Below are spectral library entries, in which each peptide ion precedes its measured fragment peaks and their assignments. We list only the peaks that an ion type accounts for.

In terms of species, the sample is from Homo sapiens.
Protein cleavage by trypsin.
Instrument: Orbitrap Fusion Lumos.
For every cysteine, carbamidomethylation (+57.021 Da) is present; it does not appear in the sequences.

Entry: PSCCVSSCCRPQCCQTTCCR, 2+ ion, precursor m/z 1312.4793
112.087; 3 <immonium R-NH3>
133.043; 2 <immonium C(cam)>
175.119; 11 <y1>
318.122; 5 <y2-NH3>
321.067; 2 <int(CC)>
327.111; 3 <b3-H2O>
335.149; 5 <y2>
345.121; 3 <b3>
478.152; 5 <y3-NH3>
495.178; 2 <y3>
505.152; 8 <b4>
576.227; 2 <a5>
579.200; 5 <y4-NH3>
596.229; 5 <y4>
604.221; 7 <b5>
673.242; 2 <b6-H2O>
691.252; 2 <b6>
697.275; 3 <y5>
760.276; 2 <b7-H2O>
763.805; 2 <y11^2+>
825.335; 5 <y6>
985.364; 5 <y7>
1145.400; 3 <y8>
1211.924; 2 <y18-NH3^2+>
1254.443; 13 <b10>
1256.432; 2 <y9-NH3>
1273.454; 5 <y9>
1303.473; 41 <prec-H2O^2+>
1303.968; 100 <prec-NH3^2+>
1353.479; 2 <y10-NH3>
1370.504; 29 <y10>
1509.579; 3 <y11-NH3>
P(correct): 0.99

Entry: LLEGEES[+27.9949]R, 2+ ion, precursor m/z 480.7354
175.119; 3 <y1>
199.180; 63 <a2>
215.139; 4 <int(LE-CO)>
227.175; 21 <b2>
243.134; 4 <int(LE)>
290.146; 7 <y2>
356.217; 1 <b3>
419.188; 5 <y3>
424.192; 1 <y7^2+>
548.231; 3 <y4>
605.252; 39 <y5>
716.284; 12 <y6-H2O>
734.295; 100 <y6>
847.379; 22 <y7>
P(correct): 0.90